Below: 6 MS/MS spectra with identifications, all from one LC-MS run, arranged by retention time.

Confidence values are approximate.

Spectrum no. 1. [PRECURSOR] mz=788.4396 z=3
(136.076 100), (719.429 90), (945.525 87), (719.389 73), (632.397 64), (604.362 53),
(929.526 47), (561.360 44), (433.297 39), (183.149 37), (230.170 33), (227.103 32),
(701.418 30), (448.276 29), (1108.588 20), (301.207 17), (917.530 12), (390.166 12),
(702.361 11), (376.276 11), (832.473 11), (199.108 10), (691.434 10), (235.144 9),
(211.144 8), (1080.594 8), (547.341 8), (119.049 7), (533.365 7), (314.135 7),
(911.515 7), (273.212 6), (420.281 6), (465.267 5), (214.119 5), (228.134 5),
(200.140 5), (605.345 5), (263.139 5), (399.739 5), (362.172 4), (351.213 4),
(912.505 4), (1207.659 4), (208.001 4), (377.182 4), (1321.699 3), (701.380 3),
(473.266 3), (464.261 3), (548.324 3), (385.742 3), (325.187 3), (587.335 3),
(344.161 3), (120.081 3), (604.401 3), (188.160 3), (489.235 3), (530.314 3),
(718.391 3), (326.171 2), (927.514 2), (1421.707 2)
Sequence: (+229.16)-AFLASPEYVNLPIN(+0.98)GNGK(+229.16) [85%]; alternatively (+229.16)-AFLASPEYVNLPINGN(+0.98)GK(+229.16) [10%]
The site of the modification is ambiguous.
Modified residues: a TMT 6/10/11-plex tag on the N-terminus, deamidation on N14 and a TMT 6/10/11-plex tag on K18; Molecular formula: C103[13C]8H173N23[15N]2O31; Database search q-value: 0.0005; Protein: Glutathione S-transferase P (GSTP1, P09211); Taxon: Homo sapiens
Peaks accounted for for the first candidate:
(136.076 100) [immonium Y], (719.429 90) [b5], (945.525 87) [b7], (719.389 73) [y5], (632.397 64) [b4], (604.362 53) [y4],
(929.526 47) [y7], (561.360 44) [b3], (433.297 39) [y2], (183.149 37) [int LP-CO], (230.170 33) [cleaved tag], (227.103 32) [int PE],
(701.418 30) [b5-H2O], (448.276 29) [b2], (1108.588 20) [b8], (301.207 17) [b1], (917.530 12) [a7], (390.166 12) [int PEY],
(702.361 11) [y5-NH3], (376.276 11) [y1], (832.473 11) [y6], (199.108 10) [int PE-CO], (691.434 10) [a5], (235.144 9) [int YV-CO],
(211.144 8) [int LP], (1080.594 8) [a8], (547.341 8) [y3], (119.049 7) [unknown], (533.365 7) [a3], (314.135 7) [int SPE],
(911.515 7) [unknown], (273.212 6) [a1], (420.281 6) [a2], (465.267 5) [y7^2], (214.119 5) [int VN], (228.134 5) [int NL],
(200.140 5) [int NL-CO], (605.345 5) [unknown], (263.139 5) [int YV], (399.739 5) [unknown], (362.172 4) [unknown], (351.213 4) [unknown],
(912.505 4) [y7-NH3], (1207.659 4) [b9], (208.001 4) [unknown], (377.182 4) [int YVN], (1321.699 3) [b10], (701.380 3) [y11-NH3^2],
(473.266 3) [unknown], (464.261 3) [unknown], (548.324 3) [unknown], (385.742 3) [unknown], (325.187 3) [int NLP], (587.335 3) [y4-NH3],
(344.161 3) [unknown], (120.081 3) [immonium F], (604.401 3) [a4], (188.160 3) [unknown], (489.235 3) [int PEYV], (530.314 3) [y3-NH3],
(718.391 3) [unknown], (326.171 2) [int PIN(+0.98)], (927.514 2) [b7-H2O], (1421.707 2) [unknown]

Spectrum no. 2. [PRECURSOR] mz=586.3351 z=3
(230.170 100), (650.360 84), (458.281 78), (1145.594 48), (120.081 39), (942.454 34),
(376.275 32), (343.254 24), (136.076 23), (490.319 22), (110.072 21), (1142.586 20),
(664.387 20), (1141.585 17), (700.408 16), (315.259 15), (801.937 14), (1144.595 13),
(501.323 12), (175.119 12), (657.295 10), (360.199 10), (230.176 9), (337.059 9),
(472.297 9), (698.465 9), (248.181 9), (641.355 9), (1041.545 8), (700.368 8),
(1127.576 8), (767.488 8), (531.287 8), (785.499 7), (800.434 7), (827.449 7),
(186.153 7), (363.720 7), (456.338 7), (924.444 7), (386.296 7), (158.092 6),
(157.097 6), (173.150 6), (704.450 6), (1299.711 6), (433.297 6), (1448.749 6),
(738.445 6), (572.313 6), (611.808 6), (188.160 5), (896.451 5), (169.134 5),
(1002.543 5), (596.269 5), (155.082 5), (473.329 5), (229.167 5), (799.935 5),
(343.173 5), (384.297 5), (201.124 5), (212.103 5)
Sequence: (+229.16)-LDPSIFESLQK(+229.16) with a sodium ion in place of a proton (+21.982 Da) (unlocalised) [90%]
Protein: RuvB-like 1 (RUVBL1, Q9Y265); Taxon: Homo sapiens
Peaks accounted for:
(230.170 100) [cleaved tag], (650.360 84) [y9^2], (458.281 78) [b2], (1145.594 48) [unknown], (120.081 39) [immonium F], (942.454 34) [unknown],
(376.275 32) [y1], (343.254 24) [b1], (136.076 23) [unknown], (490.319 22) [unknown], (110.072 21) [unknown], (1142.586 20) [unknown],
(664.387 20) [unknown], (1141.585 17) [unknown], (700.408 16) [unknown], (315.259 15) [a1], (801.937 14) [unknown], (1144.595 13) [unknown],
(501.323 12) [unknown], (175.119 12) [unknown], (657.295 10) [unknown], (360.199 10) [unknown], (230.176 9) [unknown], (337.059 9) [unknown],
(472.297 9) [unknown], (698.465 9) [unknown], (248.181 9) [unknown], (641.355 9) [y9-H2O^2], (1041.545 8) [unknown], (700.368 8) [unknown],
(1127.576 8) [unknown], (767.488 8) [unknown], (531.287 8) [unknown], (785.499 7) [unknown], (800.434 7) [unknown], (827.449 7) [unknown],
(186.153 7) [unknown], (363.720 7) [unknown], (456.338 7) [unknown], (924.444 7) [unknown], (386.296 7) [unknown], (158.092 6) [unknown],
(157.097 6) [unknown], (173.150 6) [unknown], (704.450 6) [y4], (1299.711 6) [y9], (433.297 6) [unknown], (1448.749 6) [unknown],
(738.445 6) [unknown], (572.313 6) [unknown], (611.808 6) [unknown], (188.160 5) [unknown], (896.451 5) [unknown], (169.134 5) [unknown],
(1002.543 5) [y6], (596.269 5) [int PSIFE(+21.98)], (155.082 5) [unknown], (473.329 5) [unknown], (229.167 5) [unknown], (799.935 5) [unknown],
(343.173 5) [unknown], (384.297 5) [unknown], (201.124 5) [unknown], (212.103 5) [unknown]

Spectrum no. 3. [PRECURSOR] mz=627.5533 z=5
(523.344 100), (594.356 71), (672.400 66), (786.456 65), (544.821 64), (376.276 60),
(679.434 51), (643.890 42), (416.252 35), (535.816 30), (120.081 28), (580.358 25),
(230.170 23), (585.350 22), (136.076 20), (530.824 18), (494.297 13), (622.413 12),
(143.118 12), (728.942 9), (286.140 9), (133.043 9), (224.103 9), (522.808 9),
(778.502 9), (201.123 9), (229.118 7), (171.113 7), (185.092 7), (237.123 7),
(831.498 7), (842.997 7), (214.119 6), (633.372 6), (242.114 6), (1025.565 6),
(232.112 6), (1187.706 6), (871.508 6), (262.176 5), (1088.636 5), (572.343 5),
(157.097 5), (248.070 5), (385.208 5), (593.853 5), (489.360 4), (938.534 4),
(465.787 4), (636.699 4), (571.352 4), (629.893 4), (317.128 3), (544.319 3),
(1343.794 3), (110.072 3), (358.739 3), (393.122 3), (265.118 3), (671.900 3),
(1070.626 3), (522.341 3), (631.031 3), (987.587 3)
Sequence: (+229.16)-K(+229.16)EDVGTVVGIDLGTTYSC(+57.02)VGVFK(+229.16) as its M+2 isotope [99%]
Modified residues: a TMT 6/10/11-plex tag on the N-terminus, a TMT 6/10/11-plex tag on K1, carbamidomethylation on C18 and a TMT 6/10/11-plex tag on K23; Molecular formula: C132[13C]12H234N29[15N]3O42S; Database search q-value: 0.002; Protein: Endoplasmic reticulum chaperone BiP (HSPA5, P11021); Taxon: Homo sapiens
Peaks accounted for:
(523.344 100) [y2], (594.356 71) [b7^2], (672.400 66) [b9^2], (786.456 65) [b11^2], (544.821 64) [b6^2], (376.276 60) [y1],
(679.434 51) [y4], (643.890 42) [b8^2], (416.252 35) [b3^2], (535.816 30) [b6-H2O^2], (120.081 28) [immonium F], (580.358 25) [unknown],
(230.170 23) [cleaved tag], (585.350 22) [b7-H2O^2], (136.076 20) [immonium Y], (530.824 18) [unknown], (494.297 13) [b5^2], (622.413 12) [y3],
(143.118 12) [int GI-CO], (728.942 9) [b10^2], (286.140 9) [int GID], (133.043 9) [immonium C(cam)], (224.103 9) [unknown], (522.808 9) [unknown],
(778.502 9) [y5], (201.123 9) [int TV], (229.118 7) [int ID], (171.113 7) [int GI], (185.092 7) [unknown], (237.123 7) [int TY-CO],
(831.498 7) [b3], (842.997 7) [b12^2], (214.119 6) [unknown], (633.372 6) [unknown], (242.114 6) [unknown], (1025.565 6) [y7],
(232.112 6) [unknown], (1187.706 6) [b7], (871.508 6) [b13^2], (262.176 5) [y2^2], (1088.636 5) [b6], (572.343 5) [unknown],
(157.097 5) [int VG], (248.070 5) [int SC(+57.02)], (385.208 5) [int VGID], (593.853 5) [unknown], (489.360 4) [unknown], (938.534 4) [y6],
(465.787 4) [b4^2], (636.699 4) [unknown], (571.352 4) [unknown], (629.893 4) [unknown], (317.128 3) [int C(+57.02)VG], (544.319 3) [unknown],
(1343.794 3) [b9], (110.072 3) [unknown], (358.739 3) [b2^2], (393.122 3) [unknown], (265.118 3) [int TY], (671.900 3) [unknown],
(1070.626 3) [b6-H2O], (522.341 3) [unknown], (631.031 3) [unknown], (987.587 3) [b5]

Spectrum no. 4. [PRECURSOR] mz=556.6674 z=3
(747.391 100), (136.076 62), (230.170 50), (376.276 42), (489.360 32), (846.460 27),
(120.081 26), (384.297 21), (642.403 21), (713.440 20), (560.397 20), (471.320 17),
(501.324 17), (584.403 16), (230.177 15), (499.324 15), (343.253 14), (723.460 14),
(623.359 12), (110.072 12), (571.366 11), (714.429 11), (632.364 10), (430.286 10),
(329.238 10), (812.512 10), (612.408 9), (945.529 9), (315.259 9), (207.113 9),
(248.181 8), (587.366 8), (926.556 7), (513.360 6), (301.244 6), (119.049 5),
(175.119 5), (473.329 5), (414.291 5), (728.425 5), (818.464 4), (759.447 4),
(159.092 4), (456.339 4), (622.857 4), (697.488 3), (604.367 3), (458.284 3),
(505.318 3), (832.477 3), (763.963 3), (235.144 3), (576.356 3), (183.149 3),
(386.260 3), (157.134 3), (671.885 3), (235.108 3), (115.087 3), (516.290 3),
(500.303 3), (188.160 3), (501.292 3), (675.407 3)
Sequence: (+229.16)-VTAMDVVYALK(+229.16) [99%]
Modified residues: a TMT 6/10/11-plex tag on the N-terminus and a TMT 6/10/11-plex tag on K11; Molecular formula: C71[13C]8H132N14[15N]2O20S; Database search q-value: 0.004; Protein: Histone H4 (H4C1, P62805); Taxon: Homo sapiens
Peaks accounted for:
(747.391 100) [b5], (136.076 62) [immonium Y], (230.170 50) [cleaved tag], (376.276 42) [y1], (489.360 32) [y2], (846.460 27) [b6],
(120.081 26) [unknown], (384.297 21) [unknown], (642.403 21) [unknown], (713.440 20) [unknown], (560.397 20) [y3], (471.320 17) [unknown],
(501.324 17) [b3], (584.403 16) [unknown], (230.177 15) [unknown], (499.324 15) [unknown], (343.253 14) [unknown], (723.460 14) [y4],
(623.359 12) [unknown], (110.072 12) [unknown], (571.366 11) [unknown], (714.429 11) [unknown], (632.364 10) [b4], (430.286 10) [b2],
(329.238 10) [b1], (812.512 10) [unknown], (612.408 9) [unknown], (945.529 9) [b7], (315.259 9) [unknown], (207.113 9) [int YA-CO],
(248.181 8) [unknown], (587.366 8) [unknown], (926.556 7) [unknown], (513.360 6) [unknown], (301.244 6) [a1], (119.049 5) [unknown],
(175.119 5) [unknown], (473.329 5) [a3], (414.291 5) [unknown], (728.425 5) [unknown], (818.464 4) [a6], (759.447 4) [unknown],
(159.092 4) [unknown], (456.339 4) [unknown], (622.857 4) [unknown], (697.488 3) [unknown], (604.367 3) [a4], (458.284 3) [unknown],
(505.318 3) [unknown], (832.477 3) [unknown], (763.963 3) [unknown], (235.144 3) [unknown], (576.356 3) [unknown], (183.149 3) [unknown],
(386.260 3) [unknown], (157.134 3) [unknown], (671.885 3) [unknown], (235.108 3) [int YA], (115.087 3) [unknown], (516.290 3) [unknown],
(500.303 3) [unknown], (188.160 3) [unknown], (501.292 3) [unknown], (675.407 3) [unknown]

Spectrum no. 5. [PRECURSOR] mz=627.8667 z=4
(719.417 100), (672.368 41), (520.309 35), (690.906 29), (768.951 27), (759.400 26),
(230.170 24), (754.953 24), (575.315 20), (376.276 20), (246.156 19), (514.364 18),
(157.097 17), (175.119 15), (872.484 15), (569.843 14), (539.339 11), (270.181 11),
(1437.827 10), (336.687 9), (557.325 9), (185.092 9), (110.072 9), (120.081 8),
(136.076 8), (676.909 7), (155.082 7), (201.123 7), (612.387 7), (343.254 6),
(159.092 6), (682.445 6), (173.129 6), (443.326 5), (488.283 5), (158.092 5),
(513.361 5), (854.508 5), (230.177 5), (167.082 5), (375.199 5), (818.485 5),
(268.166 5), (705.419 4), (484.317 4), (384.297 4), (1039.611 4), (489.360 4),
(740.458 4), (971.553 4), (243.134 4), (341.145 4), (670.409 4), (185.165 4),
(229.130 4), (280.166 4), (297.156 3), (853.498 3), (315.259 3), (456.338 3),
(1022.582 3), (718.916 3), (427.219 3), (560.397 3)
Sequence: (+229.16)-LLSRPQDVLEGVVLSPSLEAR as its M+1 isotope [99%]
Modified residues: a TMT 6/10/11-plex tag on the N-terminus; Molecular formula: C108[13C]4H192N29[15N]O34; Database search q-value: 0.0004
Peaks accounted for:
(719.417 100) [b11^2], (672.368 41) [y6], (520.309 35) [b7^2], (690.906 29) [b10^2], (768.951 27) [b12^2], (759.400 26) [y7],
(230.170 24) [cleaved tag], (754.953 24) [unknown], (575.315 20) [y5], (376.276 20) [unknown], (246.156 19) [y2], (514.364 18) [unknown],
(157.097 17) [int GV], (175.119 15) [y1], (872.484 15) [y8], (569.843 14) [b8^2], (539.339 11) [unknown], (270.181 11) [unknown],
(1437.827 10) [b11], (336.687 9) [y6^2], (557.325 9) [unknown], (185.092 9) [int SP], (110.072 9) [unknown], (120.081 8) [unknown],
(136.076 8) [unknown], (676.909 7) [unknown], (155.082 7) [unknown], (201.123 7) [int LS], (612.387 7) [unknown], (343.254 6) [b1],
(159.092 6) [unknown], (682.445 6) [b4-NH3], (173.129 6) [int LS-CO], (443.326 5) [unknown], (488.283 5) [y4], (158.092 5) [y1-NH3],
(513.361 5) [unknown], (854.508 5) [unknown], (230.177 5) [unknown], (167.082 5) [int SP-H2O], (375.199 5) [y3], (818.485 5) [b13^2],
(268.166 5) [unknown], (705.419 4) [unknown], (484.317 4) [unknown], (384.297 4) [unknown], (1039.611 4) [b7], (489.360 4) [unknown],
(740.458 4) [unknown], (971.553 4) [y9], (243.134 4) [int LE], (341.145 4) [int PQD], (670.409 4) [unknown], (185.165 4) [unknown],
(229.130 4) [y2-NH3], (280.166 4) [unknown], (297.156 3) [unknown], (853.498 3) [unknown], (315.259 3) [a1], (456.338 3) [b2],
(1022.582 3) [b7-NH3], (718.916 3) [unknown], (427.219 3) [int PSLE], (560.397 3) [unknown]

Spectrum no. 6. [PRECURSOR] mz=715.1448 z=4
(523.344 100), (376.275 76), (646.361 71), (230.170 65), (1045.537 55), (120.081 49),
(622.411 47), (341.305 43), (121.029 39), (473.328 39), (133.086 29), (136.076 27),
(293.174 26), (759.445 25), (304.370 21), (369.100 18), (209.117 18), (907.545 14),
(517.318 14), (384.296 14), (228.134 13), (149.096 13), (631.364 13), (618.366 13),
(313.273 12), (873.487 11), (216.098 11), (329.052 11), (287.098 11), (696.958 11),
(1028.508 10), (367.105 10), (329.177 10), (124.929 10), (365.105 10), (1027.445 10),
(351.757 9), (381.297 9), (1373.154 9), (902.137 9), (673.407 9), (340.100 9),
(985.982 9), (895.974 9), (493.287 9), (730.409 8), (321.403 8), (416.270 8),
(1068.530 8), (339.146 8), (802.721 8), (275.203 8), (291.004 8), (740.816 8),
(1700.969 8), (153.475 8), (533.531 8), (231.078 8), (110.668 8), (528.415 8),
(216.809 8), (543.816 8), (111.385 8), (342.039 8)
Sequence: (+229.16)-SVTELNGDIITNTM(+15.99)TLGDIVFK(+229.16) as its M+2 isotope [90%]
Modified residues: a TMT 6/10/11-plex tag on the N-terminus, oxidation on M14 and a TMT 6/10/11-plex tag on K22; Molecular formula: C120[13C]8H213N27[15N]2O41S; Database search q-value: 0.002
Peaks accounted for:
(523.344 100) [y2], (376.275 76) [y1], (646.361 71) [b4], (230.170 65) [cleaved tag], (1045.537 55) [b8], (120.081 49) [immonium F],
(622.411 47) [y3], (341.305 43) [unknown], (121.029 39) [unknown], (473.328 39) [unknown], (133.086 29) [unknown], (136.076 27) [unknown],
(293.174 26) [unknown], (759.445 25) [b5], (304.370 21) [unknown], (369.100 18) [unknown], (209.117 18) [unknown], (907.545 14) [y6],
(517.318 14) [b3], (384.296 14) [unknown], (228.134 13) [int LN], (149.096 13) [unknown], (631.364 13) [unknown], (618.366 13) [a4],
(313.273 12) [unknown], (873.487 11) [b6], (216.098 11) [int TN], (329.052 11) [unknown], (287.098 11) [int NGD], (696.958 11) [unknown],
(1028.508 10) [b8-NH3], (367.105 10) [unknown], (329.177 10) [unknown], (124.929 10) [unknown], (365.105 10) [unknown], (1027.445 10) [unknown],
(351.757 9) [unknown], (381.297 9) [unknown], (1373.154 9) [unknown], (902.137 9) [unknown], (673.407 9) [unknown], (340.100 9) [unknown],
(985.982 9) [unknown], (895.974 9) [unknown], (493.287 9) [unknown], (730.409 8) [unknown], (321.403 8) [unknown], (416.270 8) [b2],
(1068.530 8) [unknown], (339.146 8) [unknown], (802.721 8) [unknown], (275.203 8) [unknown], (291.004 8) [unknown], (740.816 8) [unknown],
(1700.969 8) [unknown], (153.475 8) [unknown], (533.531 8) [unknown], (231.078 8) [unknown], (110.668 8) [unknown], (528.415 8) [unknown],
(216.809 8) [unknown], (543.816 8) [unknown], (111.385 8) [unknown], (342.039 8) [unknown]

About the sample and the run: The sample material stems from Homo sapiens. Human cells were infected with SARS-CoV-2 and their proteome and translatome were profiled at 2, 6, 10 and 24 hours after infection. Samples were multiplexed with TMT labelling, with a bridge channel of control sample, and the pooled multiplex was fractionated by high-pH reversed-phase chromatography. Protease: trypsin. Acquisition: HCD on Q Exactive HF.